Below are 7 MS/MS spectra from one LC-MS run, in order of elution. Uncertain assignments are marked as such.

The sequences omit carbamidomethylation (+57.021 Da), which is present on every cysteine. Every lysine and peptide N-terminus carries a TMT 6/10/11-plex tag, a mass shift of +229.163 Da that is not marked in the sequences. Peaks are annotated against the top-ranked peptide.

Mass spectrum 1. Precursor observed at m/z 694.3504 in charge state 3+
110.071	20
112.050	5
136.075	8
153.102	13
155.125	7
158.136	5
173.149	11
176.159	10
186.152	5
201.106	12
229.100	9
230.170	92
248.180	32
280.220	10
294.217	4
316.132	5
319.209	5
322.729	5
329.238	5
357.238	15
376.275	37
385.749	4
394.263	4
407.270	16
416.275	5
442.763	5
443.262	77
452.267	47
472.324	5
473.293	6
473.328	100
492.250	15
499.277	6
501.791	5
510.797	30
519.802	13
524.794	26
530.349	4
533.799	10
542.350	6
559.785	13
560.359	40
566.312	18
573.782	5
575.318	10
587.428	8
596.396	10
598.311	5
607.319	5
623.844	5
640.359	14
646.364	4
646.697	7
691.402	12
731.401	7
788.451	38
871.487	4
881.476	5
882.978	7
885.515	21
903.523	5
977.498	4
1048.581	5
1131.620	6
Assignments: 376.275 (y_1 +K); 473.328 (y_2 +P); 560.359 (y_3 +S); 691.402 (y_4 +M); 788.451 (y_5 +P); 587.428 (b_1 +K); 294.217 (b_1^2); 322.729 (b_2^2 +G); 492.250 (b_5^2 +S[+79.9663]GD); 573.782 (b_6^2 +Y); 542.350 (y_3-H2O); 871.487 (y_6-CH4SO); 357.238 (b_3-H3PO4^2); 385.749 (b_4-H3PO4^2); 885.515 (b_5-H3PO4); 443.262 (b_5-H3PO4^2); 1048.581 (b_6-H3PO4); 524.794 (b_6-H3PO4^2); 598.311 (b_7-H3PO4^2); 201.106 (PM-CO internal); 229.100 (PM internal); 316.132 (PMS internal); 136.075 (immonium Y); 230.170 (intact tag)
Top candidate: KGS[+79.9663]GDYM[+15.9949]PMSPK (confidence 99%)
PTMs: phosphorylation on S3 and oxidation on M7; Intensity explained: 58%; Bond coverage: 9 of 11

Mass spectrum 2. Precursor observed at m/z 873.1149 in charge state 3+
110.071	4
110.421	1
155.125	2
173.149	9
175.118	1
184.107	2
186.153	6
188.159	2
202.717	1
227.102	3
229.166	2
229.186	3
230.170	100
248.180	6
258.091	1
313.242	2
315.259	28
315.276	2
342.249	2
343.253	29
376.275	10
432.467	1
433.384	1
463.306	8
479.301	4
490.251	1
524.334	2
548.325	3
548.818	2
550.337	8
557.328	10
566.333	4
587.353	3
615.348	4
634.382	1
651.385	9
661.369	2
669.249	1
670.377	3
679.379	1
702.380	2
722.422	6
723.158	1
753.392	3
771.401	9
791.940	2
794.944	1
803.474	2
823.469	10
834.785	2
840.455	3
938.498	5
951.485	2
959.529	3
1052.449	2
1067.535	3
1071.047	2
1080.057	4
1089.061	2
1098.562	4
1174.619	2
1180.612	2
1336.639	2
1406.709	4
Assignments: 376.275 (y_1 +K); 463.306 (y_2 +S); 550.337 (y_3 +S); 651.385 (y_4 +T); 722.422 (y_5 +A); 823.469 (y_6 +T); 938.498 (y_7 +D); 1067.535 (y_8 +E); 1180.612 (y_9 +L); 1406.709 (y_11 +PE); 343.253 (b_1 +I); 479.301 (b_4^2 +PCK); 1089.061 (y_16-H3PO4^2); 557.328 (b_6-H3PO4^2); 670.377 (b_8-H3PO4^2); 315.259 (a_1); 840.455 (parent-H3PO4^3); 615.348 (PCK internal); 702.380 (PCKS internal); 230.170 (intact tag)
Top candidate: IPCKSS[+79.9663]PELEDTATSSK (confidence 85%); or IPCKS[+79.9663]SPELEDTATSSK (confidence 15%)
PTMs: phosphorylation on S6; Intensity explained: 68%; Bond coverage: 12 of 16

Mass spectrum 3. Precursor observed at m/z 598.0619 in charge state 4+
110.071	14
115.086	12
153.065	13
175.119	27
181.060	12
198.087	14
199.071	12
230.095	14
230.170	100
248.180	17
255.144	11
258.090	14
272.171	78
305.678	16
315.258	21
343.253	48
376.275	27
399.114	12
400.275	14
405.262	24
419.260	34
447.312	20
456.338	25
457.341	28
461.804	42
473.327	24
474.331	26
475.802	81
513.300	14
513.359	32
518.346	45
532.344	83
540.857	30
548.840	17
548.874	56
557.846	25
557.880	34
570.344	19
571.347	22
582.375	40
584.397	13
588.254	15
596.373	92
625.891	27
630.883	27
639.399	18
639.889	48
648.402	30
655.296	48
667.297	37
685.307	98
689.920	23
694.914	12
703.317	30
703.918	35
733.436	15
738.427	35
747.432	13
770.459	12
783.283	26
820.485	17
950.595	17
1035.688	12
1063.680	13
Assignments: 175.119 (y_1 +R); 272.171 (y_2 +P); 783.283 (y_6); 419.260 (b_6^2); 950.595 (b_7 +I); 475.802 (b_7^2); 1063.680 (b_8 +L); 532.344 (b_8^2); 596.373 (b_9^2 +Q); 639.889 (b_10^2 +S); 703.918 (b_11^2 +Q); 747.432 (b_12^2 +S); 255.144 (y_2-NH3); 588.254 (y_5-H3PO4); 685.307 (y_6-H3PO4); 513.300 (b_3-NH3); 305.678 (b_4-NH3^2); 820.485 (b_6-NH3); 630.883 (b_10-H2O^2); 694.914 (b_11-H2O^2); 738.427 (b_12-H2O^2); 1035.688 (a_8); 230.095 (PC-CO internal); 258.090 (PC internal); 230.170 (intact tag)
Top candidate: GSRPPLILQSQSLPCSS[+79.9663]PR (confidence 85%); or GSRPPLILQSQSLPCS[+79.9663]SPR (confidence 10%)
PTMs: phosphorylation on S17; Intensity explained: 49%; Bond coverage: 10 of 18

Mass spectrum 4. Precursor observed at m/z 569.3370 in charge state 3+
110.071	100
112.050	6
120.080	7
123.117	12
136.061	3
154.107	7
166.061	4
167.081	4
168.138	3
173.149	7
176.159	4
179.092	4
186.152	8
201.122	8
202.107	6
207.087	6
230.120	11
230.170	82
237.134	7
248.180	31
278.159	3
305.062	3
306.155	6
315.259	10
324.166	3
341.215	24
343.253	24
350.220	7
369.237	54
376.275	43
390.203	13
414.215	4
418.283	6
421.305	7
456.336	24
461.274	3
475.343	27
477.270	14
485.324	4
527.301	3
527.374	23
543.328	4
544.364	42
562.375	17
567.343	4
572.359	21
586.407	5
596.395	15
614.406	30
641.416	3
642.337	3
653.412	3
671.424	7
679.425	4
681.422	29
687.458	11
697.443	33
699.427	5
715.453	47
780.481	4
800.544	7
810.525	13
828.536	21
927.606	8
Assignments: 376.275 (y_1 +K); 475.343 (y_2 +V); 642.337 (y_3 +S[+79.9663]); 390.203 (y_4^2 +H); 343.253 (b_1 +L); 456.336 (b_2 +L); 527.374 (b_3 +A); 614.406 (b_4 +S); 715.453 (b_5 +T); 828.536 (b_6 +L); 927.606 (b_7 +V); 544.364 (y_3-H3PO4); 681.422 (y_4-H3PO4); 341.215 (y_4-H3PO4^2); 596.395 (b_4-H2O); 697.443 (b_5-H2O); 810.525 (b_6-H2O); 567.343 (b_9-H3PO4^2); 315.259 (a_1); 586.407 (a_4); 687.458 (a_5); 800.544 (a_6); 237.134 (VH internal); 305.062 (HS[+79.9663] internal); 350.220 (LVH internal); 110.071 (immonium H); 230.170 (intact tag)
Top candidate: LLASTLVHS[+79.9663]VK (confidence 99%)
PTMs: phosphorylation on S9; Intensity explained: 68%; Bond coverage: 10 of 10

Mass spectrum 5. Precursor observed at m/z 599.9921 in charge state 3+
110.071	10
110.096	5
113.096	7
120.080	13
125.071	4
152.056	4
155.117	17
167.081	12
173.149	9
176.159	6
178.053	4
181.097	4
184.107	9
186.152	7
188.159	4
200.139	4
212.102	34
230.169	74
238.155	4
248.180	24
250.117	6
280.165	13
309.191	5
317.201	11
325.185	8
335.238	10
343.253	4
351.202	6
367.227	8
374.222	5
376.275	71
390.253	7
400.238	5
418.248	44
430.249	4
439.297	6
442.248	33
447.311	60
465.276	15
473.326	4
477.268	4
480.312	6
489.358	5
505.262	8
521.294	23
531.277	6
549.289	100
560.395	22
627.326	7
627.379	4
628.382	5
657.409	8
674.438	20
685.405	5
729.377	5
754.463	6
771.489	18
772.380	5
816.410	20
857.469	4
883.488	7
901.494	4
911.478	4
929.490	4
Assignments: 376.275 (y_1 +K); 447.311 (y_2 +A); 560.395 (y_3 +L); 674.438 (y_4 +N); 771.489 (y_5 +P); 317.201 (b_1 +S); 418.248 (b_2 +T); 549.289 (b_3 +M); 657.409 (y_4-NH3); 754.463 (y_5-NH3); 400.238 (b_2-H2O); 531.277 (b_3-H2O); 729.377 (b_5-H3PO4); 816.410 (b_6-H3PO4); 929.490 (b_7-H3PO4); 390.253 (a_2); 521.294 (a_3); 184.107 (PN-CO internal); 212.102 (PN internal); 325.185 (LPN internal); 230.169 (intact tag)
Top candidate: STMPT[+79.9663]SLPNLAK (confidence 60%); or STMPTS[+79.9663]LPNLAK (confidence 40%)

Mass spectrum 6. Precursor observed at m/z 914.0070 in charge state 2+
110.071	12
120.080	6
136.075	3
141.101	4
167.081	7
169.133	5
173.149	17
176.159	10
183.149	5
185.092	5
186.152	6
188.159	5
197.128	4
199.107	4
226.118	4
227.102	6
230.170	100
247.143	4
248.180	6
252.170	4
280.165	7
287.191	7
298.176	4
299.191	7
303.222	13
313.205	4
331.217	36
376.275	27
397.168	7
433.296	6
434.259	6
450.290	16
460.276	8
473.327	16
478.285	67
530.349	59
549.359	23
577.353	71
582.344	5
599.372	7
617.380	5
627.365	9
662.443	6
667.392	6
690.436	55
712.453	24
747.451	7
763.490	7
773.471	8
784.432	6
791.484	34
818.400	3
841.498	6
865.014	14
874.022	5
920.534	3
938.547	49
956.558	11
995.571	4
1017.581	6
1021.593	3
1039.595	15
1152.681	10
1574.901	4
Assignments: 376.275 (y_1 +K); 433.296 (y_2 +G); 530.349 (y_3 +P); 331.217 (b_1 +T); 478.285 (b_2 +F); 577.353 (b_3 +V); 690.436 (b_4 +L); 791.484 (b_5 +T); 1017.581 (b_7 +PE); 599.372 (y_4-H3PO4); 712.453 (y_5-H3PO4); 841.498 (y_6-H3PO4); 938.547 (y_7-H3PO4); 1039.595 (y_8-H3PO4); 1152.681 (y_9-H3PO4); 460.276 (b_2-H2O); 773.471 (b_5-H2O); 303.222 (a_1); 450.290 (a_2); 549.359 (a_3); 662.443 (a_4); 763.490 (a_5); 865.014 (parent-H3PO4^2); 199.107 (TP internal); 227.102 (PE internal); 247.143 (FV internal); 120.080 (immonium F); 230.170 (intact tag)
Top candidate: TFVLTPELS[+79.9663]PGK (confidence 99%)
PTMs: phosphorylation on S9; Intensity explained: 75%; Bond coverage: 9 of 11

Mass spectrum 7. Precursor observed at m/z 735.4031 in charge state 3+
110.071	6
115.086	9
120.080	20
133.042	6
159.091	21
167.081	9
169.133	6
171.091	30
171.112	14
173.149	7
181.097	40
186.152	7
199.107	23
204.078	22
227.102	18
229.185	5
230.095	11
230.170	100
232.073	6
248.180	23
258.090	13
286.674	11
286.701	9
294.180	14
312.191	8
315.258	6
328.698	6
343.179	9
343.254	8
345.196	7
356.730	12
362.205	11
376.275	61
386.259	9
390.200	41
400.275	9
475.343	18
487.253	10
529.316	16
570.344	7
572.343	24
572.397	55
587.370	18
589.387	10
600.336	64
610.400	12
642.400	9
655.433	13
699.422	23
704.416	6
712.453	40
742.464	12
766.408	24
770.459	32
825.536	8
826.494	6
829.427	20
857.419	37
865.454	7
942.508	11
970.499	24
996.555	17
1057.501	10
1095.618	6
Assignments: 376.275 (y_1 +K); 475.343 (y_2 +V); 572.397 (y_3 +P); 286.701 (y_3^2); 390.200 (b_1 +C); 487.253 (b_2 +P); 600.336 (b_3 +L); 857.419 (b_5 +PC); 970.499 (b_6 +I); 655.433 (y_4-H3PO4); 712.453 (y_5-H3PO4); 356.730 (y_5-H3PO4^2); 825.536 (y_6-H3PO4); 362.205 (a_1); 572.343 (a_3); 829.427 (a_5); 942.508 (a_6); 294.180 (IPT-H2O internal); 312.191 (IPT internal); 133.042 (immonium C(cam)); 230.170 (intact tag)
Top candidate: CPLPCIPTLIGT[+79.9663]PVK (confidence 99%)
PTMs: phosphorylation on T12; Intensity explained: 51%; Bond coverage: 8 of 14

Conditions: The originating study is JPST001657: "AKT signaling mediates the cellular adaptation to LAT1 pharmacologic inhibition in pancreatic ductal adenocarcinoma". Taxon: Homo sapiens. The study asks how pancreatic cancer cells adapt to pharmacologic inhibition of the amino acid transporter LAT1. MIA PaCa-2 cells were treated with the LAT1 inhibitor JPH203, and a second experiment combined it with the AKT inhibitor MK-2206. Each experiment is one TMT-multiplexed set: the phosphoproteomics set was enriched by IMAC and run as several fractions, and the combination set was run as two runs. Digestion was done with trypsin. For these measurements the instrument was Q Exactive.